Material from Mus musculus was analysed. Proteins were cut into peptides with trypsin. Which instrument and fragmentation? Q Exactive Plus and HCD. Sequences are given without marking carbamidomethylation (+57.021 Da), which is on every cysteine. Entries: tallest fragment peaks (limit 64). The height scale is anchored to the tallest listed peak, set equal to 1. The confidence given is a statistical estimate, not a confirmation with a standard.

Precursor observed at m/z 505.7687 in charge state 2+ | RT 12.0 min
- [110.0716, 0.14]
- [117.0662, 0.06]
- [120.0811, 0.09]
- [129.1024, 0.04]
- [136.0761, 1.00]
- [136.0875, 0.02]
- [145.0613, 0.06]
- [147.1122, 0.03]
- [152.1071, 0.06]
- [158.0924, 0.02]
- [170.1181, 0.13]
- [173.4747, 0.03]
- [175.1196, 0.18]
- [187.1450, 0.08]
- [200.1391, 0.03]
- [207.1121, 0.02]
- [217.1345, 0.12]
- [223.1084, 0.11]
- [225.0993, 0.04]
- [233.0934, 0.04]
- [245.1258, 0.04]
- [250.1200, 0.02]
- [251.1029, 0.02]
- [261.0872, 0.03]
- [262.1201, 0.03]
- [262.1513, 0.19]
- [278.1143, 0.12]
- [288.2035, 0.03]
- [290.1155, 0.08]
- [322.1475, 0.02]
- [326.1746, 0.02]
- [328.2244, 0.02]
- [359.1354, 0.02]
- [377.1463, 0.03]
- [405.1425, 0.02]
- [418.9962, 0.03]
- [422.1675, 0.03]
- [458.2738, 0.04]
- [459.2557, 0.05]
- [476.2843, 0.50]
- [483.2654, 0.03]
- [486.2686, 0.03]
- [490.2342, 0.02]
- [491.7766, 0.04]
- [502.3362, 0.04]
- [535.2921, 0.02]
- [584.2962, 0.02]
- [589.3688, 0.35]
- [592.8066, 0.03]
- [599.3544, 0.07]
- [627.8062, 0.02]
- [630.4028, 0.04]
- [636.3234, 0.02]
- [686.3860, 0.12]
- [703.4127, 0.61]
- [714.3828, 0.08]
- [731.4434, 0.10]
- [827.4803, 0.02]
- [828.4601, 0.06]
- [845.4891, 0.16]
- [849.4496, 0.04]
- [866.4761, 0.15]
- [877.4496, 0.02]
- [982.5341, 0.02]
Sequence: GSYNIK[hydroxyisobutyryl]SR
Confidence: fairly high, 90%
PTMs: hydroxyisobutyrylation on K6 | Formula: C43H71N13O15 | Bond coverage: 6 of 7 | Neutral mass: 1009.523 Da
Ions assigned: 117.0662 is a2 | 136.0761 is immonium Y | 145.0613 is b2 | 158.0924 is y1-NH3 | 175.1196 is y1 | 223.1084 is int(SY-CO) | 233.0934 is int(SY-H2O) | 245.1258 is y2-NH3 | 250.1200 is int(YN-CO) | 251.1029 is int(SY) | 262.1513 is y2 | 278.1143 is int(YN) | 290.1155 is b3-H2O | 328.2244 is int(IK[hydroxyisobutyryl]) | 405.1425 is b4-NH3 | 422.1675 is b4 | 458.2738 is y3-H2O | 459.2557 is y3-NH3 | 476.2843 is y3 | 589.3688 is y4 | 686.3860 is y5-NH3 | 703.4127 is y5 | 849.4496 is y6-NH3 | 866.4761 is y6